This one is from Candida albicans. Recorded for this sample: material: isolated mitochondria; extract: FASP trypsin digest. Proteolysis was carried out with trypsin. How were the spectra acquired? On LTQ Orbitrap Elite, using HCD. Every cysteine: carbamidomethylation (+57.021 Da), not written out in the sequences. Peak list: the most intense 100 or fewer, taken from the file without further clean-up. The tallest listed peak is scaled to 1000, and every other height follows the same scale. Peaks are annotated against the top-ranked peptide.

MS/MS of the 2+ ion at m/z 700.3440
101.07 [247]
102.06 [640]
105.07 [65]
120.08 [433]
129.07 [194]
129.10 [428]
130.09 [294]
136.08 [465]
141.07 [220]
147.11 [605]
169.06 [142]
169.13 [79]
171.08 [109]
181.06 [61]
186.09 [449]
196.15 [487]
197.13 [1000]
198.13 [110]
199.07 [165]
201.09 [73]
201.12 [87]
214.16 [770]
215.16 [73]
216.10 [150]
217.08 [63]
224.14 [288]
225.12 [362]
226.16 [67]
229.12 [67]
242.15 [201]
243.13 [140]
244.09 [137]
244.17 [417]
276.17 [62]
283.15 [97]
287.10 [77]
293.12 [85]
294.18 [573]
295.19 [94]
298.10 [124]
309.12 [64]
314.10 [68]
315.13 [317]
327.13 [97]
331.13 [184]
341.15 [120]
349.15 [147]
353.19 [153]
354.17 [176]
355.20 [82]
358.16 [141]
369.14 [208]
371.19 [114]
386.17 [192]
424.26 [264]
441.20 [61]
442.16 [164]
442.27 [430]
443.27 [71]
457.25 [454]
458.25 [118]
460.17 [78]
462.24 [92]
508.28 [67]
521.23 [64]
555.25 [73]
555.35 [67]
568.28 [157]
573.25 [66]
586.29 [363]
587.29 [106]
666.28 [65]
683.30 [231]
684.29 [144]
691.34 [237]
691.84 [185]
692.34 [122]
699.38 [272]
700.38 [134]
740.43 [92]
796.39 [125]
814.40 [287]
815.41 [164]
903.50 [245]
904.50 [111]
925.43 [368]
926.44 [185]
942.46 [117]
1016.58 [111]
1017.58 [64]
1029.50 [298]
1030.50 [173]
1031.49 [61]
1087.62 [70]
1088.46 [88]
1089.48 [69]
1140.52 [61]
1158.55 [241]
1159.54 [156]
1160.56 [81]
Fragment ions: 214.16 (a2), 102.06 (imm. E), 147.11 (y1), 294.18 (y2), 136.08 (imm. Y), 457.25 (y3), 120.08 (imm. F), 129.10 (y1-H2O), 925.43 (b8-H2O), 586.29 (b5), 225.12 (b2-NH3), 1029.50 (y8), 130.09 (y1-NH3), 224.14 (b2-H2O), 814.40 (b7), 101.07 (a1), 1158.55 (y9), 691.34 (parent-H2O++), 683.30 (b6-H2O), 242.15 (b2), 926.44 (b8-H2O isotope), 691.84 (parent-H2O++ isotope), 331.13 (int SQD), 354.17 (b3-NH3), 1030.50 (y8 isotope), 199.07 (int ES-H2O), 815.41 (b7 isotope), 568.28 (b5-H2O), 353.19 (b3-H2O), 216.10 (int SQ), 684.29 (b6-NH3), 358.16 (int DIE), 243.13 (int LE), 244.09 (int QD), 796.39 (b7-H2O), 692.34 (parent-H2O++ 2nd isotope), 458.25 (y3 isotope), 942.46 (y7), 371.19 (b3), 587.29 (b5 isotope), 295.19 (y2 isotope), 201.12 (int DI-CO), 293.12 (int EY), 460.17 (int ESQD), 215.16 (a2 isotope), 1089.48 (b9-NH3), 229.12 (int DI), 521.23 (int DIEY), 217.08 (int ES), 276.17 (y2-H2O), 1140.52 (y9-H2O), 441.20 (b4-NH3)
Hits:
#1 QLESQDIEYFK, secure
Mods: none
Chemical formula: C63H94N14O22
Monoisotopic mass: 1398.6667 Da
Precursor mass error: +4.8 ppm
Cleavages seen: 8 of 10
Protein: D-2-hydroxyglutarate dehydrogenase, mitochondrial (AIP2, A0A1D8PJK5)
Location: 57-67
Measured neutral mass: 1398.673 Da
Order not fixed by the main ion series: Q1-L2, D6-I7